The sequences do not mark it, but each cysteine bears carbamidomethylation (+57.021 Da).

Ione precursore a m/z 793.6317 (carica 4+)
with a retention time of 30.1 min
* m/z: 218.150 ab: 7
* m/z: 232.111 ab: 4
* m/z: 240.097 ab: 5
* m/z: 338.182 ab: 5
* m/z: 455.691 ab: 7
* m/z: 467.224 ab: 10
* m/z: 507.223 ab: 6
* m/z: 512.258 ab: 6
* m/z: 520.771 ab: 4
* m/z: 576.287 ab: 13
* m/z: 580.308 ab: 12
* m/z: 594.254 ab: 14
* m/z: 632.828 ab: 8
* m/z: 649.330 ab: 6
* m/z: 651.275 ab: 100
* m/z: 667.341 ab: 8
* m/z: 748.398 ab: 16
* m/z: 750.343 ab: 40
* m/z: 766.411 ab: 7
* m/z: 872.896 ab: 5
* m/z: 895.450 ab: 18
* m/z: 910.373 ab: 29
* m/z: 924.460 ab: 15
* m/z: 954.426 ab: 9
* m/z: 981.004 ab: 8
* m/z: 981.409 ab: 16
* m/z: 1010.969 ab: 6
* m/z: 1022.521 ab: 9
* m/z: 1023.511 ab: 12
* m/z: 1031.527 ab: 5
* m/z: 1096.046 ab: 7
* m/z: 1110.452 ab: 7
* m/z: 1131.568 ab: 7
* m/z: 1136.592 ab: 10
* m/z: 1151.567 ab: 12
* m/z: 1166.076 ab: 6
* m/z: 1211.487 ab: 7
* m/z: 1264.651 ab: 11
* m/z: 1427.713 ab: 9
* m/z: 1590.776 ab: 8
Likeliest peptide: SIHELSVEQQLYYKEITEACVGSCEAK
Confidence in the match: 99%
Modifications: only the fixed ones
Chemical formula: C136H215N35O48S2
Monoisotopic mass: 3170.4900 Da
Precursor mass error: +2.4 ppm
Explained intensity: 93%
Backbone bonds with an ion: 21 of 26
Source protein: Transcription initiation factor TFIID subunit 6 (TAF6, P49848)
Organism: Homo sapiens
Neutral mass: 3170.498 Da
Labelled peaks:
* m/z: 218.150 ab: 7 ion: y2
* m/z: 232.111 ab: 4 ion: ?
* m/z: 240.097 ab: 5 ion: ?
* m/z: 338.182 ab: 5 ion: b3
* m/z: 455.691 ab: 7 ion: y8^2+
* m/z: 467.224 ab: 10 ion: b4
* m/z: 507.223 ab: 6 ion: y4
* m/z: 512.258 ab: 6 ion: b9^2+
* m/z: 520.771 ab: 4 ion: ?
* m/z: 576.287 ab: 13 ion: b10^2+
* m/z: 580.308 ab: 12 ion: b5
* m/z: 594.254 ab: 14 ion: y5
* m/z: 632.828 ab: 8 ion: b11^2+
* m/z: 649.330 ab: 6 ion: b6-H2O
* m/z: 651.275 ab: 100 ion: y6
* m/z: 667.341 ab: 8 ion: b6
* m/z: 748.398 ab: 16 ion: b7-H2O
* m/z: 750.343 ab: 40 ion: y7
* m/z: 766.411 ab: 7 ion: b7
* m/z: 872.896 ab: 5 ion: y15^2+
* m/z: 895.450 ab: 18 ion: b8
* m/z: 910.373 ab: 29 ion: y8
* m/z: 924.460 ab: 15 ion: b15^2+
* m/z: 954.426 ab: 9 ion: y16^2+
* m/z: 981.004 ab: 8 ion: b16^2+
* m/z: 981.409 ab: 16 ion: y9
* m/z: 1010.969 ab: 6 ion: y17^2+
* m/z: 1022.521 ab: 9 ion: b17-H2O^2+
* m/z: 1023.511 ab: 12 ion: b9
* m/z: 1031.527 ab: 5 ion: b17^2+
* m/z: 1096.046 ab: 7 ion: b18^2+
* m/z: 1110.452 ab: 7 ion: y10
* m/z: 1131.568 ab: 7 ion: b19^2+
* m/z: 1136.592 ab: 10 ion: ?
* m/z: 1151.567 ab: 12 ion: b10
* m/z: 1166.076 ab: 6 ion: ?
* m/z: 1211.487 ab: 7 ion: ?
* m/z: 1264.651 ab: 11 ion: b11
* m/z: 1427.713 ab: 9 ion: b12
* m/z: 1590.776 ab: 8 ion: b13

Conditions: Species: Homo sapiens. The sample: strain: HEK293T; material: cells. enzyme=trypsin. Ion dissociation was performed by HCD.